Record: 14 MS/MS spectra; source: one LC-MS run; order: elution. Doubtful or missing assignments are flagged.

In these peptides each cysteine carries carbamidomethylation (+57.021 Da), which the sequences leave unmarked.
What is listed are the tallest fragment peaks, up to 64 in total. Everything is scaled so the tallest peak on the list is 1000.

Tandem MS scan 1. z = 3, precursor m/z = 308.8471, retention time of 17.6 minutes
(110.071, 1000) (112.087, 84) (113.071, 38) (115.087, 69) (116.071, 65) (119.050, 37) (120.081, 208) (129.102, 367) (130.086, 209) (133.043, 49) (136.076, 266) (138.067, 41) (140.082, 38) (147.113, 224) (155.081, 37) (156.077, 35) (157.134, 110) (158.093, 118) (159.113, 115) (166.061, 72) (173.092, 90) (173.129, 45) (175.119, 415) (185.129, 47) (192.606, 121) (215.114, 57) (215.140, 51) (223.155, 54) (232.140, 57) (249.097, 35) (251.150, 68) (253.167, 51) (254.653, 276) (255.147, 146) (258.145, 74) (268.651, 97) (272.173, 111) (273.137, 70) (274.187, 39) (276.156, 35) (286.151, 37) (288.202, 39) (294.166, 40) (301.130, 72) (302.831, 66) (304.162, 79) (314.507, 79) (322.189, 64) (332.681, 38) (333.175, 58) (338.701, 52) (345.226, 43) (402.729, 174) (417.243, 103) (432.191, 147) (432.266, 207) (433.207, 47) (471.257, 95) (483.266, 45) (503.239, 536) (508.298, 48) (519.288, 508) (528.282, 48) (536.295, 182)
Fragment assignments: 110.07 is imm H, 112.09 is imm R-NH3, 129.10 is y1-H2O, 130.09 is y1-NH3, 147.11 is y1, 253.17 is b2-NH3, 258.15 is y2-H2O, 268.65 is b4^2, 276.16 is y2, 508.30 is a4, 536.30 is b4
Possible sequences:
- RIHELEK: 0.45
- HLREELK: 0.15
- none of these: 0.40
More than one sequence is compatible with the scan.

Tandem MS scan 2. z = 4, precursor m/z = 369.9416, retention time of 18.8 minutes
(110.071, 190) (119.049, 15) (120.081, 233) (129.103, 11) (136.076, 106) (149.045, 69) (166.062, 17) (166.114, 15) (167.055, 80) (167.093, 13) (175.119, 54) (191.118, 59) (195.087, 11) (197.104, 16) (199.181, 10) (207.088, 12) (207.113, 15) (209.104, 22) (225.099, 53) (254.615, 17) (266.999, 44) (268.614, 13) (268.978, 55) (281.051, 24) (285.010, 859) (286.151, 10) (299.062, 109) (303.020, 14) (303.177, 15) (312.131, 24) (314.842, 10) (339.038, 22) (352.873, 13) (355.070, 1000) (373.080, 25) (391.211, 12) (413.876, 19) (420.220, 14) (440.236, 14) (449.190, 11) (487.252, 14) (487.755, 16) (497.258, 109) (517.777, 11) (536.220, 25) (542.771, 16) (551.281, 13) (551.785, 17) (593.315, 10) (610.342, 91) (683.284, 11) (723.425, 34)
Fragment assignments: 110.07 is imm H, 120.08 is imm F, 175.12 is y1, 191.12 is a2, 286.15 is y2-NH3, 303.18 is y2, 312.13 is SHS internal, 391.21 is y10^3, 420.22 is y11^3, 440.24 is y3, 449.19 is HSSH internal, 497.26 is y4, 517.78 is y9^2, 593.32 is y5-NH3, 610.34 is y5, 723.43 is y6
Possible sequences:
- AFSHSSHLIGHQR: 0.99
Bond coverage: 9 of 12

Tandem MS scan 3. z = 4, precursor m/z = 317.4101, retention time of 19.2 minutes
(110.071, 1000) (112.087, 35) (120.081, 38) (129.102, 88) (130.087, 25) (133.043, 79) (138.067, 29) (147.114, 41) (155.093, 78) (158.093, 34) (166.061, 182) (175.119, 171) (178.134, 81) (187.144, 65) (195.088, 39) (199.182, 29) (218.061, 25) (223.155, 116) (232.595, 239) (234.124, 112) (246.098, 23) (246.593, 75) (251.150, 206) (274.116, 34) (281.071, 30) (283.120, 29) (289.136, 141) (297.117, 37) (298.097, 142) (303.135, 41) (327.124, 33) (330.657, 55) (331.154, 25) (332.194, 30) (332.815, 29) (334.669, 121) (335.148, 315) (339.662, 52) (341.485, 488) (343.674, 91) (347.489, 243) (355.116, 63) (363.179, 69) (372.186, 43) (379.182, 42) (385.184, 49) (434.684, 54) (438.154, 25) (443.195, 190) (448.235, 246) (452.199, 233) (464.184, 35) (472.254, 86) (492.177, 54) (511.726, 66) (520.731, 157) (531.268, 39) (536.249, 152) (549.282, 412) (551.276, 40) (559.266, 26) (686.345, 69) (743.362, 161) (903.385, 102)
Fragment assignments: 110.07 is imm H, 112.09 is imm R-NH3, 133.04 is imm C(cam), 158.09 is y1-NH3, 175.12 is y1, 195.09 is GH internal, 199.18 is a2, 218.06 is CG internal, 223.16 is LH-CO internal, 251.15 is LH internal, 298.10 is HC internal, 334.67 is y5-H2O^2, 335.15 is y2, 343.67 is y5^2, 347.49 is y8^3, 355.12 is HCG internal, 363.18 is y6-H2O^2, 372.19 is y6^2, 385.18 is y9^3, 443.20 is y7-H2O^2, 448.24 is y3, 452.20 is y7^2, 492.18 is HCGH internal, 511.73 is y8-H2O^2, 520.73 is y8^2, 531.27 is y4-H2O, 549.28 is y4, 686.35 is y5, 743.36 is y6, 903.39 is y7
Possible sequences:
- LLHCGHTICR: 0.99
Bond coverage: 9 of 9

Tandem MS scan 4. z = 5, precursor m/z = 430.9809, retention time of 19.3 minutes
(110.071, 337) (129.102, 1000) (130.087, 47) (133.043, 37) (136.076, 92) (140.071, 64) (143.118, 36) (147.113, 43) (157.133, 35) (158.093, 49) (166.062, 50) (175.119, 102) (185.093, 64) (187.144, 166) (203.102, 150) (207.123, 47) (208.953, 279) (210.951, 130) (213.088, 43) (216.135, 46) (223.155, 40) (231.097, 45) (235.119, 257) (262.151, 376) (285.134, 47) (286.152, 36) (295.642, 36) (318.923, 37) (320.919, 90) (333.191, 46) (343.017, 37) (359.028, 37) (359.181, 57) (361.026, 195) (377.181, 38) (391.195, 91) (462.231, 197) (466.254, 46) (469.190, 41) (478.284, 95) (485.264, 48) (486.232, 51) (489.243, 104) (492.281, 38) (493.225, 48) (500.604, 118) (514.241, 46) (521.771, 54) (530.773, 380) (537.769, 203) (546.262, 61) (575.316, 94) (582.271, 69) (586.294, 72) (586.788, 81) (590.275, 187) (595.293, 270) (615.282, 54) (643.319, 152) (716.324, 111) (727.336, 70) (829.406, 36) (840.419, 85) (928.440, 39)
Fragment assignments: 110.07 is imm H, 133.04 is imm C(cam), 136.08 is imm Y, 158.09 is y1-NH3, 175.12 is y1, 187.14 is a2, 262.15 is y2, 377.18 is y3, 514.24 is y4, 615.28 is y5
Possible sequences:
- TLM[+15.9949]ECCRPDHGYTHDSR: 0.90
Bond coverage: 5 of 16
Probably co-isolated: SKPHIHPCWK (3+, m/z 430.56): 147.11 is y1, 216.14 is b2, 333.19 is y2, 493.23 is y3, 590.28 is y4, 727.34 is y5, 840.42 is y6

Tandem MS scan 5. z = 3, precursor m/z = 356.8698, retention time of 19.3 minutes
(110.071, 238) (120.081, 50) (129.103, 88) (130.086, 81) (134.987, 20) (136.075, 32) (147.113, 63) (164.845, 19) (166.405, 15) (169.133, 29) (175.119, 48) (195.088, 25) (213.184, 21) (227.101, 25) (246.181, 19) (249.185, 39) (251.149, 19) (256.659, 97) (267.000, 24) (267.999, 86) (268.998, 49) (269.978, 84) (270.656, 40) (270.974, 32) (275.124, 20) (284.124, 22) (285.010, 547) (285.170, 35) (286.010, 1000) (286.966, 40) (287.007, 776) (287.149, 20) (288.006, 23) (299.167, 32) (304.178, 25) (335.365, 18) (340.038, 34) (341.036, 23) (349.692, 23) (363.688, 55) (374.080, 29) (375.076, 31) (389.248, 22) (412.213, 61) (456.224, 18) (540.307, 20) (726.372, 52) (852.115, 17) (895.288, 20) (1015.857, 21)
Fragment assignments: 110.07 is imm H, 120.08 is imm F, 129.10 is y1-H2O, 130.09 is y1-NH3, 147.11 is y1, 246.18 is y2, 270.66 is b4^2, 287.15 is b2-NH3, 299.17 is b5^2, 304.18 is b2, 363.69 is b6^2, 412.21 is b7^2, 540.31 is b4, 726.37 is b6
Possible sequences:
- FRVHGEPVK: 0.99
Bond coverage: 6 of 8

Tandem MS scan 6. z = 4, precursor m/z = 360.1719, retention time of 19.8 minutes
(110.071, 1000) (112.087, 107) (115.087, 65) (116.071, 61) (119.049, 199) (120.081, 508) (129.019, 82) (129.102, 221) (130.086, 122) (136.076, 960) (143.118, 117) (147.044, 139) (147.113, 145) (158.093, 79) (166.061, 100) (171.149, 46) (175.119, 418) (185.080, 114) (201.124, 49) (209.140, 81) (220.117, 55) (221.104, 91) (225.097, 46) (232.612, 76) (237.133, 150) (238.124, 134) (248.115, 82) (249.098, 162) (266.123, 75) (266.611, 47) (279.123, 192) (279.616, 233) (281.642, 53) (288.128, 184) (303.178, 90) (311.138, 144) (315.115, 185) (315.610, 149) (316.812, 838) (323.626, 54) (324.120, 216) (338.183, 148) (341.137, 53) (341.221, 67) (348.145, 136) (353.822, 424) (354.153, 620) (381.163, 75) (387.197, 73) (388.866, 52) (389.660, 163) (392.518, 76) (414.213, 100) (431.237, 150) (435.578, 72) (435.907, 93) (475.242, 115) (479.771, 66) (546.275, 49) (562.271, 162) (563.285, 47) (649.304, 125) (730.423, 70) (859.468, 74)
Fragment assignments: 110.07 is imm H, 112.09 is imm R-NH3, 120.08 is imm F, 136.08 is imm Y, 158.09 is y1-NH3, 175.12 is y1, 238.12 is y3^2, 281.64 is y4^2, 338.18 is y2, 392.52 is y9^3, 475.24 is y3, 562.27 is y4, 649.30 is y5
Possible sequences:
- YVHQNFSSHYR: 0.99
Bond coverage: 6 of 10

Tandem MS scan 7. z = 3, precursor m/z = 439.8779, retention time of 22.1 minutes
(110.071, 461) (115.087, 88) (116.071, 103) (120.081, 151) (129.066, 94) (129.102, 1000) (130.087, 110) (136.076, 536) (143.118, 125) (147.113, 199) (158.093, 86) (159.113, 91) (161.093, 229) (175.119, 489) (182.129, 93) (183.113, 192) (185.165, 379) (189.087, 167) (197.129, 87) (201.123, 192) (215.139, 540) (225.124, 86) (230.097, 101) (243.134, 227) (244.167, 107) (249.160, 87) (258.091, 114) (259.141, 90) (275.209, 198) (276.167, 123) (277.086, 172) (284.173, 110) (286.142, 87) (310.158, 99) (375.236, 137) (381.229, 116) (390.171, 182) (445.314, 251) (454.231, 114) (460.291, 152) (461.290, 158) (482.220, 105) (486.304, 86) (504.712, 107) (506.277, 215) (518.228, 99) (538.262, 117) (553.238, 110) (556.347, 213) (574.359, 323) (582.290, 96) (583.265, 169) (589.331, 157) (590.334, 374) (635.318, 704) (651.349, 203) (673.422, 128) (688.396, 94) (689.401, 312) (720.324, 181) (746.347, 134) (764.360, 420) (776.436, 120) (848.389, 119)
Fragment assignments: 110.07 is imm H, 120.08 is imm F, 158.09 is y1-NH3, 175.12 is y1, 185.17 is a2, 482.22 is y3, 504.71 is y7^2, 553.24 is y8^2, 583.27 is y4, 720.32 is y5, 848.39 is y6
Possible sequences:
- VLPCQHTFCR: 0.99
Bond coverage: 7 of 9

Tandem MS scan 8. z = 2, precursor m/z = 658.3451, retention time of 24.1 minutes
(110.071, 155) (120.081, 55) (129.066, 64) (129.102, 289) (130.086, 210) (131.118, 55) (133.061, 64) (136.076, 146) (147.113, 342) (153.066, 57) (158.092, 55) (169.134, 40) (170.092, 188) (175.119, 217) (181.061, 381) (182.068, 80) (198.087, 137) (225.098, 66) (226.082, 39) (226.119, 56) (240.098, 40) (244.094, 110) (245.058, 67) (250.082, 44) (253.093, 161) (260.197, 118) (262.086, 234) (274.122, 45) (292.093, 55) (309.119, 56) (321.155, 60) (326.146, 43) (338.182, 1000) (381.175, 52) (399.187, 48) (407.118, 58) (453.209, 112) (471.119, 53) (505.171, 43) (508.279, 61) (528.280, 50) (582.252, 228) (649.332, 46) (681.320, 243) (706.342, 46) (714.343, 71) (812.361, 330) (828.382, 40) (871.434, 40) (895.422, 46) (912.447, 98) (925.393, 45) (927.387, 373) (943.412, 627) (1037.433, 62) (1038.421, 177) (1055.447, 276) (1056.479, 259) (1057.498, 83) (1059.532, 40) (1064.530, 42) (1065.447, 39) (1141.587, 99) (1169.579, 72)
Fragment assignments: 129.10 is y1-H2O, 130.09 is y1-NH3, 147.11 is y1, 260.20 is y2, 528.28 is b4, 714.34 is b6, 828.38 is b7, 925.39 is b8-H2O, 943.41 is b8, 1141.59 is a10, 1169.58 is b10
Possible sequences:
- ERLEGENDLLK: 0.99
Bond coverage: 6 of 10
Probably co-isolated: NM[+15.9949]QDMVEDYR (2+, m/z 658.77): 175.12 is y1, 262.09 is b2, 338.18 is y2, 453.21 is y3, 505.17 is b4, 582.25 is y4, 681.32 is y5, 812.36 is y6, 927.39 is y7, 1055.45 is y8

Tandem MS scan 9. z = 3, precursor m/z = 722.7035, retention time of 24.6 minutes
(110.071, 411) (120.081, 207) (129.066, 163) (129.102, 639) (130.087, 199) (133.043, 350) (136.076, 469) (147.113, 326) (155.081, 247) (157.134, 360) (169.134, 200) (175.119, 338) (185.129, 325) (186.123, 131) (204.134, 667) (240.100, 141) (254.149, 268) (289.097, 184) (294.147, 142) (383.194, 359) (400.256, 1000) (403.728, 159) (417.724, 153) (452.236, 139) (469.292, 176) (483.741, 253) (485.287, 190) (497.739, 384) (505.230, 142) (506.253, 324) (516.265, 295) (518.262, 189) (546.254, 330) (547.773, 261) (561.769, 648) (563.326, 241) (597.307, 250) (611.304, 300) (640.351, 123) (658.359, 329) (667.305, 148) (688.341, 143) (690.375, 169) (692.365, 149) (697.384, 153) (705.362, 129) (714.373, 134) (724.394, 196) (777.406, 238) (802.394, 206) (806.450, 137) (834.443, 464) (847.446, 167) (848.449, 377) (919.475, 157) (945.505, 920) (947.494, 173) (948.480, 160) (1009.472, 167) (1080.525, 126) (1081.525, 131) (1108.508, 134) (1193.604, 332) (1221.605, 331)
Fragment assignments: 110.07 is imm H, 129.07 is AG internal, 129.10 is y1-H2O, 130.09 is y1-NH3, 133.04 is imm C(cam), 136.08 is imm Y, 147.11 is y1, 155.08 is PG internal, 157.13 is a2, 185.13 is b2, 186.12 is y2-H2O, 204.13 is y2, 254.15 is VPG internal, 289.10 is CQ internal, 383.19 is PGVE internal, 400.26 is y4, 417.72 is b8^2, 469.29 is b5, 497.74 is b9^2, 546.25 is PGVEY internal, 561.77 is b10^2, 563.33 is y5, 611.30 is b11^2, 688.34 is b13^2, 692.37 is y6, 697.38 is b7, 802.39 is b15^2, 806.45 is a8, 834.44 is b8, 848.45 is y8, 945.51 is y9, 1193.60 is a11, 1221.61 is b11
Possible sequences:
- IAAGRPMHCQVPGVEYPVGK: 0.99
Bond coverage: 14 of 19

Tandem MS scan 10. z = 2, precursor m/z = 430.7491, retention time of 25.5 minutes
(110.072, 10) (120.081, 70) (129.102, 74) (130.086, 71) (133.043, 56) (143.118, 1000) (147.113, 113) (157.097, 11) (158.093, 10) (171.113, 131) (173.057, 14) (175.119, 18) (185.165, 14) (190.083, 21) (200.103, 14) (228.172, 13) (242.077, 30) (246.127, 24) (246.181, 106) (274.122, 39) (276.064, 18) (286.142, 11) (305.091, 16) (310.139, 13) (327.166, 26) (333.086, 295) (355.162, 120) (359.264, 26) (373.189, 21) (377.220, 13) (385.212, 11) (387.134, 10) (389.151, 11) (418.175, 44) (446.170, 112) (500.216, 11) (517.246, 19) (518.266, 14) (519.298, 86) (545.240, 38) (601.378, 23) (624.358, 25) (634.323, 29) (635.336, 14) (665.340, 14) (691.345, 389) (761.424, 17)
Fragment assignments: 129.10 is a2, 130.09 is y1-NH3, 147.11 is y1, 157.10 is b2, 228.17 is y2-H2O, 246.18 is y2, 377.22 is y3, 385.21 is b4, 761.42 is y7
Possible sequences:
- VGDIVMVK: 0.90
Bond coverage: 6 of 7
Probably co-isolated: GLGDCLVK (2+, m/z 431.23): 171.11 is b2, 359.26 is y3, 519.30 is y4, 634.32 is y5, 691.35 is y6

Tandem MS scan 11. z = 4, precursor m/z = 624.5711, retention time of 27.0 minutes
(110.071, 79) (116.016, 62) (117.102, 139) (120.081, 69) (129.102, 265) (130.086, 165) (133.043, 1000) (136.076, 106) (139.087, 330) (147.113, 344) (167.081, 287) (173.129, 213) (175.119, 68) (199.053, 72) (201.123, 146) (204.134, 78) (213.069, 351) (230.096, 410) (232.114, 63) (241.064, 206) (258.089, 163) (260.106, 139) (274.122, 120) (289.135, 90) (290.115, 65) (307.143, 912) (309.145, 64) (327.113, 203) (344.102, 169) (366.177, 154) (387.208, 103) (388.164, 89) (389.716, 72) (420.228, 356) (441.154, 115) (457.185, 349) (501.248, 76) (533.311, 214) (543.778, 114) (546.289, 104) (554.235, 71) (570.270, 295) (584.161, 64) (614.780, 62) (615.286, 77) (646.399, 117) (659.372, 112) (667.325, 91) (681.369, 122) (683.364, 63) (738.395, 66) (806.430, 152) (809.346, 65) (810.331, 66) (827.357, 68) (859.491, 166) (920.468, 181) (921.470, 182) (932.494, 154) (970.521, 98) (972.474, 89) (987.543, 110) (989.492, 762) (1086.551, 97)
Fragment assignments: 175.12 is y1, 389.72 is y8^2, 543.78 is y12^2, 681.37 is y7, 738.40 is b7, 921.47 is b9-NH3, 932.49 is y10, 1086.55 is y12
Possible sequences:
- AADRLPNLSSPSAEGPPGPPSGPAPR: 0.60
- none of these: 0.40

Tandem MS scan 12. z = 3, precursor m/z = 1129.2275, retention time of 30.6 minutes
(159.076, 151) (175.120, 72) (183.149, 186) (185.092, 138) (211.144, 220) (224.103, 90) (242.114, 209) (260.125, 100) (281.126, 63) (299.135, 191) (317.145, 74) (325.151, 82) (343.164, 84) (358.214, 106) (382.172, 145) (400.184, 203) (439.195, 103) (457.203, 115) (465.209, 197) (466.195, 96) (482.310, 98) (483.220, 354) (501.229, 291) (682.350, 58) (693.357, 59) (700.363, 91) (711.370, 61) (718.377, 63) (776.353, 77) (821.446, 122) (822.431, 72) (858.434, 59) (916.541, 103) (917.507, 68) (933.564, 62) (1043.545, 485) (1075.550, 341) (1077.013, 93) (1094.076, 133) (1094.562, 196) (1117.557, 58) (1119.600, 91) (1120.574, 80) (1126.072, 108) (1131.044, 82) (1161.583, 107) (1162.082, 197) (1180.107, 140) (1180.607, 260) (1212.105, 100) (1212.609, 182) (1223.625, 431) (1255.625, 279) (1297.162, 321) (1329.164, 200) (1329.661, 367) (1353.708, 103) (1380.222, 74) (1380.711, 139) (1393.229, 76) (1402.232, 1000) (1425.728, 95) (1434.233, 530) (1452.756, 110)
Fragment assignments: 159.08 is b2, 175.12 is y1, 242.11 is b3-H2O, 260.13 is b3, 299.14 is b4-H2O, 317.15 is b4, 358.21 is PLF internal, 400.18 is b5-H2O, 482.31 is y4, 501.23 is b6-H2O, 711.37 is b8-H2O, 858.43 is b9-H2O, 916.54 is y8-NH3, 933.56 is y8, 1043.55 is y20-CH4SO^2, 1075.55 is y20^2, 1117.56 is b12-H2O, 1126.07 is y21^2, 1161.58 is y22^2, 1162.08 is y22^2 M+1, 1180.11 is y23-CH4SO^2, 1180.61 is y23-CH4SO^2 M+1, 1212.11 is y23^2, 1212.61 is y23^2 M+1, 1223.63 is y24-CH4SO^2, 1255.63 is y24^2, 1297.16 is y25-CH4SO^2, 1329.16 is y25^2, 1329.66 is y25^2 M+1, 1402.23 is y27-CH4SO^2, 1425.73 is y27-NH3^2, 1434.23 is y27^2
Possible sequences:
- TGTGTTPLFSTATPGYTM[+15.9949]ASGSVYSPPTRPLPR: 0.90
Bond coverage: 13 of 32

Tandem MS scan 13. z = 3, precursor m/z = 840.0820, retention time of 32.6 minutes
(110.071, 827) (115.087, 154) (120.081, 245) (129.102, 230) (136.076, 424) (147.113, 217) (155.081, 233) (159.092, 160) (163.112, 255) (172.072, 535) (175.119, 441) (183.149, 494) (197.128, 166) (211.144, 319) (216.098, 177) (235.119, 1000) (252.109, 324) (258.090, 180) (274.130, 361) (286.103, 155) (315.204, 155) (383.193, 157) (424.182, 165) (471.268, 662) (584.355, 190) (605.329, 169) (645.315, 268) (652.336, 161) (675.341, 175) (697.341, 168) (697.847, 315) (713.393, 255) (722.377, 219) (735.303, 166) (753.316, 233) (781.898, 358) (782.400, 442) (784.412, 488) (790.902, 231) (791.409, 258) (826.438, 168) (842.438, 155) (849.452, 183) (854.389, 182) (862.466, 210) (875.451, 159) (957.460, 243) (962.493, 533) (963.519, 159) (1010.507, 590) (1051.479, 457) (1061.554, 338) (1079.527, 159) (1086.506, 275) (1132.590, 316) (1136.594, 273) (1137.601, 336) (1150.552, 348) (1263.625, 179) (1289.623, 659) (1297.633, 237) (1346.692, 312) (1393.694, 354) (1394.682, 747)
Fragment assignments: 175.12 is y1, 424.18 is b4-H2O, 471.27 is y4, 584.36 is y5, 652.34 is b6, 713.39 is y6, 842.44 is y7, 862.47 is b8, 957.46 is y8, 1086.51 is y9
Possible sequences:
- EPSQPLPLPSEGSLEDEELPAQR: 0.90
Bond coverage: 9 of 22

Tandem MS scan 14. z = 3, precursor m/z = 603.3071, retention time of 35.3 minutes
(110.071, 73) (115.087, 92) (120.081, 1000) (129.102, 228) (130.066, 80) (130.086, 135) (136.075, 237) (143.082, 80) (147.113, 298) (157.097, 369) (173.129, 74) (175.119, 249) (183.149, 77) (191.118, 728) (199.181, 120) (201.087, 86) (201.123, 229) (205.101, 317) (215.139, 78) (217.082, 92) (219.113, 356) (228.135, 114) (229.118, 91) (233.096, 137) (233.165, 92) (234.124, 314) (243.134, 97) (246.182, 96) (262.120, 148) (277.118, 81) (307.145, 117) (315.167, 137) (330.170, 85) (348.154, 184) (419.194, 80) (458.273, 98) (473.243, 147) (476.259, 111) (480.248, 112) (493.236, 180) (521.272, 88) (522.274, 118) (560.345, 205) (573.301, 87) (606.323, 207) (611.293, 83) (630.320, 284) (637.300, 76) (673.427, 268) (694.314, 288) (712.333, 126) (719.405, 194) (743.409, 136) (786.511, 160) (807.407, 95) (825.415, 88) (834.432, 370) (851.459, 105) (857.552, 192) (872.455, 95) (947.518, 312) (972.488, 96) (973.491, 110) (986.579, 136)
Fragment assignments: 115.09 is a2, 143.08 is b2, 175.12 is y1, 458.27 is y4-CH4SO, 522.27 is y4, 573.30 is y10-NH3^2, 630.32 is y6-CH4SO, 637.30 is y5, 694.31 is y6, 743.41 is y7-CH4SO, 807.41 is y7, 872.46 is b9
Possible sequences:
- AALSSSELLELGDSLM[+15.9949]R: 0.90
Bond coverage: 7 of 16

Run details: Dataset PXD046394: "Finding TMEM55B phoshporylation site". Sampled organism(s): Homo sapiens. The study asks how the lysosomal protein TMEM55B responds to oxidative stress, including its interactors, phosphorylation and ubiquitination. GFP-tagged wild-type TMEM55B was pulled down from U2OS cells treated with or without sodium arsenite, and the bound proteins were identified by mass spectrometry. Sample conditions: strain: U2OS; material: cells; genotype: TMEM55B wild type-GFP expression (adenovirus); treatment: sodium arsenite; dose: 300 µM; time: 2 h; extract: GFP pull-down, gel band, chymotrypsin digest. Peptides were fragmented with HCD and the spectra were recorded on Orbitrap Fusion Lumos.